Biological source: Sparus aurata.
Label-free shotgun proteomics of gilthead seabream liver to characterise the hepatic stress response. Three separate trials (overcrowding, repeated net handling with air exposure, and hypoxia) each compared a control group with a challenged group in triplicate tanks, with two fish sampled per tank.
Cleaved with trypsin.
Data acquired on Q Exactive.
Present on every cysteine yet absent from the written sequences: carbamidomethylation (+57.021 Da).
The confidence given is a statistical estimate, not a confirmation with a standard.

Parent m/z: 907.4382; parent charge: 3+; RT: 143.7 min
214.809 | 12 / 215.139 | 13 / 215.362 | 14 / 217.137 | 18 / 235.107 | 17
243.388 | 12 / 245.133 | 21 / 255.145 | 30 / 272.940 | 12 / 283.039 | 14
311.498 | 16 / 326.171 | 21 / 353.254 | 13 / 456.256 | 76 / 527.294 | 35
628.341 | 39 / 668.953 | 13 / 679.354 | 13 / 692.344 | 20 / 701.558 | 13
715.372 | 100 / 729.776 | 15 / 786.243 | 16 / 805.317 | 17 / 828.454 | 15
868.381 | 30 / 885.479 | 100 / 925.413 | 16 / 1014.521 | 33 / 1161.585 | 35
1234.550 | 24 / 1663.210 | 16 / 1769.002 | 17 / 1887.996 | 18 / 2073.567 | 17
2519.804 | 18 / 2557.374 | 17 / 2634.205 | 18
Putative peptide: MLYGVQPWGDSPIDFEGLSTAPSPR
Confidence: 0.90
Modifications: none
Theoretical neutral mass: 2719.2952 Da
Precursor error: -0.9 ppm
Explained intensity: 60%
Bond coverage: 11 of 24
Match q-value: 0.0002
Protein: acetyl-CoA carboxylase (ACACA, A0A671UZ66)
Position in protein: 479-503
Precursor neutral mass: 2719.293 Da
Residues the ladder does not order: M1-L2, Y3-Q6, P7-S11, P12-D14, P22-R25
Fragment assignments:
214.809 | 12 = n/a / 215.139 | 13 = n/a / 215.362 | 14 = n/a / 217.137 | 18 = a2 / 235.107 | 17 = n/a
243.388 | 12 = n/a / 245.133 | 21 = b2 / 255.145 | 30 = y2-NH3 / 272.940 | 12 = n/a / 283.039 | 14 = n/a
311.498 | 16 = n/a / 326.171 | 21 = int. PID / 353.254 | 13 = n/a / 456.256 | 76 = y4 / 527.294 | 35 = y5
628.341 | 39 = y6 / 668.953 | 13 = n/a / 679.354 | 13 = n/a / 692.344 | 20 = b6 / 701.558 | 13 = n/a
715.372 | 100 = y7 / 729.776 | 15 = n/a / 786.243 | 16 = n/a / 805.317 | 17 = n/a / 828.454 | 15 = y8
868.381 | 30 = n/a / 885.479 | 100 = y9 / 925.413 | 16 = n/a / 1014.521 | 33 = y10 / 1161.585 | 35 = y11
1234.550 | 24 = b11 / 1663.210 | 16 = n/a / 1769.002 | 17 = n/a / 1887.996 | 18 = n/a / 2073.567 | 17 = n/a
2519.804 | 18 = n/a / 2557.374 | 17 = n/a / 2634.205 | 18 = n/a